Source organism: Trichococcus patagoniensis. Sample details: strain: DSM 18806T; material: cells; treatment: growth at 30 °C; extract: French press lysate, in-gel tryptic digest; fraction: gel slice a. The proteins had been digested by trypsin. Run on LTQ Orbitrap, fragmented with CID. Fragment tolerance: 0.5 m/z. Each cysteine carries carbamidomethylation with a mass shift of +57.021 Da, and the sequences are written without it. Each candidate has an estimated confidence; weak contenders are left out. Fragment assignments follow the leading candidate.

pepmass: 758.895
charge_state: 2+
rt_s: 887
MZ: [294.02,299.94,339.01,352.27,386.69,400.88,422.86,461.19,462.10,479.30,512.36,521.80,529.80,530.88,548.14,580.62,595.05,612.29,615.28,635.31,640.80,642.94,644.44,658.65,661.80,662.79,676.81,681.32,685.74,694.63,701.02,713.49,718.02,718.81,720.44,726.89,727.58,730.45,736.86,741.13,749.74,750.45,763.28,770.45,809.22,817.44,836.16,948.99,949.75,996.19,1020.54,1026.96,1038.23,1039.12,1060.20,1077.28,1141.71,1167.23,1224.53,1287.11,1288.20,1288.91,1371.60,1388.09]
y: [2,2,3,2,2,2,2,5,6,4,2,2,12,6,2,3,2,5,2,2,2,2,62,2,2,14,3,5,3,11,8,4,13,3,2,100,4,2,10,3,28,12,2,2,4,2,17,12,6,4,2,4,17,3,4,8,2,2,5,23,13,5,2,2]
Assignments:
mz,ion
836.16,y7
948.99,y8 +I
1077.28,y9 +Q
644.44,y11++ +PL
694.63,y12++ +T
681.32,b6
1038.23,b9 +NQD
461.19,y4-H2O
1060.20,y9-NH3
1371.60,y12-NH3
749.74,precursor-H2O++
1039.12,b9 iso1
Match: KTPLQINQDQM[Oxidation]GK
Match probability: 0.99
Chemical formula: C63H109N19O22S | Monoisotopic mass: 1515.7715 Da | Explained intensity: 34% | Cleavages seen: 6 of 12 | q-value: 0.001 | Species: Trichococcus patagoniensis | Measured neutral mass: 1515.775 Da | Stretches of unproven order: P3-L4, N7-D9, Q10-K13